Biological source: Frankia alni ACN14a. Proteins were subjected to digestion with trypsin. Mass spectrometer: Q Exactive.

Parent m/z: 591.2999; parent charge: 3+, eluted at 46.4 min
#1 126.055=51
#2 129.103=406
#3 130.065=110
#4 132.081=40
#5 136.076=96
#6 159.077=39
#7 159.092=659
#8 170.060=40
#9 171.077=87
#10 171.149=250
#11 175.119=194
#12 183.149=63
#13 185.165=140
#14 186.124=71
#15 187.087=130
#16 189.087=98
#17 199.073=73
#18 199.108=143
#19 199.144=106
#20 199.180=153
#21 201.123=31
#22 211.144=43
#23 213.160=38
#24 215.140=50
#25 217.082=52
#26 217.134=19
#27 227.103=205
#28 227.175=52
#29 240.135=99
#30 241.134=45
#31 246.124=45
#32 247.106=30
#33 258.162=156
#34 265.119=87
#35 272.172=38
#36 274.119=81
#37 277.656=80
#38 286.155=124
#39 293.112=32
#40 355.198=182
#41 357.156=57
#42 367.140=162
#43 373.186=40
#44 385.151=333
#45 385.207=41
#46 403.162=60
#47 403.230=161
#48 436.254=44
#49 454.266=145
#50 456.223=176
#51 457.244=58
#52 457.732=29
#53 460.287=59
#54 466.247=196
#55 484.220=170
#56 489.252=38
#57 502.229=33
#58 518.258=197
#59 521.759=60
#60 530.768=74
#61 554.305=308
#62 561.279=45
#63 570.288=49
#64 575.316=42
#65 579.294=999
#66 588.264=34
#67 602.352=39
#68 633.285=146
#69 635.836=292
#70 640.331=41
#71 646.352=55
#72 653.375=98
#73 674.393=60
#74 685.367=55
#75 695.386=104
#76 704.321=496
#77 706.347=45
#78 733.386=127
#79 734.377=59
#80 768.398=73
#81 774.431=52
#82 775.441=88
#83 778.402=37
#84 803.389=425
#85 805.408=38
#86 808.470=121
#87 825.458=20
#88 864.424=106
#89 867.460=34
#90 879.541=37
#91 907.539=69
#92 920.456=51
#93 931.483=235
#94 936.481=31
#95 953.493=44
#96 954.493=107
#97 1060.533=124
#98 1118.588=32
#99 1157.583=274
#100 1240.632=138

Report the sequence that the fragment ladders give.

Charge 3+ and m/z 591.2999 put the neutral mass of the precursor at 1770.878 Da.

The y series goes from the C-terminus, and its starting value is water plus a proton (19.018):
y1 175.119: +156.101 = R
y3 403.230: +228.111 = a mass that would fit D + L/I, or E + V, or M + P
y4 518.258: +115.028 = D
y5 633.285: +115.027 = D
y6 704.321: +71.036 = A
y7 803.389: +99.068 = V
y8 931.483: +128.094 = K
y9 1060.533: +129.050 = E
y10 1157.583: +97.050 = P
Remaining mass between the last y ion and MH+: 614.30 = a gap of unknown composition

Reading from the N-terminal end, the b series starts at a proton (1.007):
b2 217.082: +216.075 = a mass that would fit D + T, or E + S
b3 403.162: +186.080 = W
b4 502.229: +99.067 = V

Across the two ladders, b 502.229 to the complement of y 1157.583: 113.08 = L/I

That gives (216.075 Da)WVLPEKVADD(228.111 Da)R; these steps do not settle the rest. I and L are not distinguished.

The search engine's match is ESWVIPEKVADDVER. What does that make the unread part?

- ES: calculated 216.075, observed 216.075
- VE: calculated 228.111, observed 228.111
Total: 1770.879 Da calculated, 1770.878 Da from the precursor.

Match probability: 99%
Interpreted peaks: 159.092 Imm-W, 175.119 y(1), 183.149 IP-CO internal, 189.087 a(2), 199.073 b(2)-H2O, 199.108 PE-CO internal, 211.144 IP internal, 217.082 b(2), 227.103 PE internal, 246.124 SW-CO internal, 274.119 SW internal, 286.155 y(2)-H2O, 355.198 PEK internal, 373.186 SWV internal, 385.151 b(3)-H2O, 403.162 b(3), 403.230 y(3), 454.266 PEKV internal, 457.244 y(8)-H2O(2+), 457.732 y(8)-NH3(2+), 466.247 y(8)(2+), 484.220 b(4)-H2O, 502.229 b(4), 518.258 y(4), 521.759 y(9)-H2O(2+), 530.768 y(9)(2+), 570.288 y(10)-H2O(2+), 579.294 y(10)(2+), 633.285 y(5), 635.836 y(11)(2+), 640.331 PEKVAD internal, 685.367 y(12)(2+), 704.321 y(6), 778.402 y(13)(2+), 803.389 y(7), 931.483 y(8), 1060.533 y(9), 1157.583 y(10)
Probable second peptide in the scan: VLRPGGDLVMSADALTR, 3+, precursor 590.99. Ions: 213.160 b(2), 460.287 y(4), 575.316 y(5), 646.352 y(6), 695.386 b(7), 733.386 y(7), 808.470 b(8), 864.424 y(8), 907.539 b(9)